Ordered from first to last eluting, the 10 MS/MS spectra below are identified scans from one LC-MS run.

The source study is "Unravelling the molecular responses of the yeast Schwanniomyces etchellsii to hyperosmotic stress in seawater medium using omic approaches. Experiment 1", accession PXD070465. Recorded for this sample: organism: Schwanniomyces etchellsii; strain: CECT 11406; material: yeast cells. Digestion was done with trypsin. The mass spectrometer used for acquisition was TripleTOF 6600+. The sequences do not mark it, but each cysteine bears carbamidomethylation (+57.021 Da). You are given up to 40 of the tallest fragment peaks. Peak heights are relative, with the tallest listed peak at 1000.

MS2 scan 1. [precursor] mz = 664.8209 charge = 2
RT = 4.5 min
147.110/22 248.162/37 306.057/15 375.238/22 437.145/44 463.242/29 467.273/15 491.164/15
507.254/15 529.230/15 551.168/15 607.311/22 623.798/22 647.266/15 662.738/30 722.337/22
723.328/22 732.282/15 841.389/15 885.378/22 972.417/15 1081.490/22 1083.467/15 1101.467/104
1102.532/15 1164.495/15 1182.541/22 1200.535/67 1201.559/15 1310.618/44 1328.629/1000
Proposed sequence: KVESYGSDSGATK
Confidence: near certain
Also possible: n/a
Labelled peaks: 147.11 is y1; 248.16 is y2; 722.34 is y8; 885.38 is y9; 972.42 is y10; 1101.47 is y11; 1200.54 is y12; 607.31 is b5; 1081.49 is b11; 1182.54 is b12; 1083.47 is y11-H2O; 1164.50 is b12-H2O; 1328.63 is prec

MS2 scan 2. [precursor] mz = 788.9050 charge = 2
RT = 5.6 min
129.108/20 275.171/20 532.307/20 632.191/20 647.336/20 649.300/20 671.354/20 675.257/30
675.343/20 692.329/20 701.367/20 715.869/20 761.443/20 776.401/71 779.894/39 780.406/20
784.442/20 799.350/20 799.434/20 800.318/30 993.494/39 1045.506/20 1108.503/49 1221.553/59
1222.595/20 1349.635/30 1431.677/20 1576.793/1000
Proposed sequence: INKLDSQMDKEQK
Confidence: very likely
Also possible: n/a
Labelled peaks: 275.17 is y2; 532.31 is y4; 647.34 is y5; 1108.50 is y9; 675.34 is y11++; 799.43 is b7; 1045.51 is b9; 779.89 is prec-H2O++; 780.41 is prec-NH3++

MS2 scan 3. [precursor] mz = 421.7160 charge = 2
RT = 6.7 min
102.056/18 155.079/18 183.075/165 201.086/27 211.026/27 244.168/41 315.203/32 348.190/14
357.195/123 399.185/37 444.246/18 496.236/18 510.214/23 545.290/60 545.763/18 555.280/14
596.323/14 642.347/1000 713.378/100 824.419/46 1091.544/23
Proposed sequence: (+42.01)-SAPTEAPK
Confidence: near certain
Also possible: n/a
Labelled peaks: 244.17 is y2; 315.20 is y3; 444.25 is y4; 545.29 is y5; 642.35 is y6; 713.38 is y7; 357.20 is y7++; 201.09 is b2; 399.19 is b4; 348.19 is y7-H2O++; 183.08 is b2-H2O; 510.21 is b5-H2O; 102.06 is a1; 496.24 is internal PTEAP

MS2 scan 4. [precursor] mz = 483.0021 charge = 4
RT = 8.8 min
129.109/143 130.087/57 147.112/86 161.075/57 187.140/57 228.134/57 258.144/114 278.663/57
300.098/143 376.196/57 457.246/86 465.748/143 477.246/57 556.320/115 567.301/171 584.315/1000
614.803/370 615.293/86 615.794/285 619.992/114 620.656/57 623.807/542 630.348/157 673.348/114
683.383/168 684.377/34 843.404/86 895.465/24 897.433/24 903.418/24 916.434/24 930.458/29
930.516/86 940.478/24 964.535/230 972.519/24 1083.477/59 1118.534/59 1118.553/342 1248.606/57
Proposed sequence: AGGKGNVVQGMGDKPSGIEK
Confidence: very likely
Also possible: n/a
Labelled peaks: 147.11 is y1; 630.35 is y6; 465.75 is y9++; 1118.55 is y11; 623.81 is y12++; 673.35 is y13++; 619.99 is y19+++; 584.32 is b7; 683.38 is b8; 130.09 is y1-NH3; 258.14 is y2-H2O; 614.80 is y12-H2O++; 615.29 is y12-NH3++; 556.32 is a7; 228.13 is internal VQ

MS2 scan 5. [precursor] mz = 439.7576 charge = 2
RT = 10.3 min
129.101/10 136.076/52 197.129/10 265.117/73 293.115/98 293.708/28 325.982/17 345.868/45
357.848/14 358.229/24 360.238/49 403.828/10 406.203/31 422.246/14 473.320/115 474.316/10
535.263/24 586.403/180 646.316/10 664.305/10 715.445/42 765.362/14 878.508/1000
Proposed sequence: YEILGKR
Confidence: near certain
Also possible: n/a
Labelled peaks: 360.24 is y3; 473.32 is y4; 586.40 is y5; 293.71 is y5++; 715.45 is y6; 358.23 is y6++; 293.12 is b2; 406.20 is b3; 265.12 is a2; 136.08 is Y immonium

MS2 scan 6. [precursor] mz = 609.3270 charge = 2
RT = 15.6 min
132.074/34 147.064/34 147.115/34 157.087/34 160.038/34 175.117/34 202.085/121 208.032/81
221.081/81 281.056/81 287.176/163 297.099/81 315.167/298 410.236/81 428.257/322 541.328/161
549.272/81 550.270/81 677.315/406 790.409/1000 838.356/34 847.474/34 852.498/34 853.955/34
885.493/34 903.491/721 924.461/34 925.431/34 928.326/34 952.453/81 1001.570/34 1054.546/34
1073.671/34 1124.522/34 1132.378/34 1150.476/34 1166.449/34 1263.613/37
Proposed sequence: SGGLLIQSDATR
Confidence: near certain
Also possible: n/a
Labelled peaks: 175.12 is y1; 549.27 is y5; 677.32 is y6; 790.41 is y7; 903.49 is y8; 202.09 is b3; 315.17 is b4; 428.26 is b5; 541.33 is b6; 885.49 is y8-H2O; 410.24 is b5-H2O; 924.46 is b10-H2O

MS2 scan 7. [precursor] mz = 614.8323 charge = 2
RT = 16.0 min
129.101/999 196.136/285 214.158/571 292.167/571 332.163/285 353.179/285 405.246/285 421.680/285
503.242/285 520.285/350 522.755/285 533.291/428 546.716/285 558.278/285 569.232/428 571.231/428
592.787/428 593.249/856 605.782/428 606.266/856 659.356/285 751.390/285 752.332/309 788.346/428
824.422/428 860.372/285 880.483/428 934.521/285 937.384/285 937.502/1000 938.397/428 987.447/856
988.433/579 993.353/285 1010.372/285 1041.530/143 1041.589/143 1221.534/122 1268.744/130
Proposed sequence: KYLSGFESGLK
Confidence: very likely
Also possible: n/a
Labelled peaks: 533.29 is y5; 824.42 is y8; 937.50 is y9; 292.17 is b2; 405.25 is b3

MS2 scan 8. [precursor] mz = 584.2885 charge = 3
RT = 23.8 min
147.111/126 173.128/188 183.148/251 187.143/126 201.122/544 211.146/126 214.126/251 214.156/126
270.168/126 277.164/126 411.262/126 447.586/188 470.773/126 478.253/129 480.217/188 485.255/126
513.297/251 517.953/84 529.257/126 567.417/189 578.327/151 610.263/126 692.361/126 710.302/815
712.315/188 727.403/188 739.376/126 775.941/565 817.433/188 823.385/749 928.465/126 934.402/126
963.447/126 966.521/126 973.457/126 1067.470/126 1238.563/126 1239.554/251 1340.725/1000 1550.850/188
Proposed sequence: SLVNVTADQITEDSMK
Confidence: very likely
Also possible: n/a
Labelled peaks: 147.11 is y1; 480.22 is y4; 710.30 is y6; 823.39 is y7; 1238.56 is y11; 201.12 is b2; 513.30 is b5; 928.47 is b9; 934.40 is y8-NH3; 173.13 is a2

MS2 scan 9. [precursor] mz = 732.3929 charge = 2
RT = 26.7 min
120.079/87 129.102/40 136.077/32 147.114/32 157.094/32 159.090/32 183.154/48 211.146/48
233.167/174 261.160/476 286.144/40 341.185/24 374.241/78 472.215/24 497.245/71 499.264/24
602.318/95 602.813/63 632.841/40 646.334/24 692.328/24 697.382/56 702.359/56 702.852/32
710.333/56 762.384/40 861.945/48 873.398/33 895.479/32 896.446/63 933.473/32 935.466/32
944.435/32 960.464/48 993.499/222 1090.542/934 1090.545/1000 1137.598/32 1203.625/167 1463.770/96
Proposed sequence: FIIPPEVTADYAK
Confidence: near certain
Also possible: n/a
Labelled peaks: 147.11 is y1; 896.45 is y8; 993.50 is y9; 497.25 is y9++; 1090.54 is y10; 1203.63 is y11; 602.32 is y11++; 261.16 is b2; 374.24 is b3; 697.38 is b6; 129.10 is y1-H2O; 233.17 is a2; 1463.77 is prec; 211.15 is internal IP; 120.08 is F immonium; 136.08 is Y immonium

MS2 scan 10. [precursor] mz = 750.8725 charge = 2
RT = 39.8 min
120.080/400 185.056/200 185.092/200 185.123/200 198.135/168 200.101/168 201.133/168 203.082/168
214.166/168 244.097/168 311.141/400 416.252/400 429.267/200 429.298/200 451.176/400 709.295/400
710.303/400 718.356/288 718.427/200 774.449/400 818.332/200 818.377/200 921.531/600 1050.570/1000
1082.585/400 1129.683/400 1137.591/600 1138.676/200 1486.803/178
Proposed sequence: DTFSEFLEIPFR
Confidence: very likely
Also possible: n/a
Labelled peaks: 774.45 is y6; 921.53 is y7; 1050.57 is y8; 1137.59 is y9; 451.18 is b4; 709.30 is b6-H2O; 120.08 is F immonium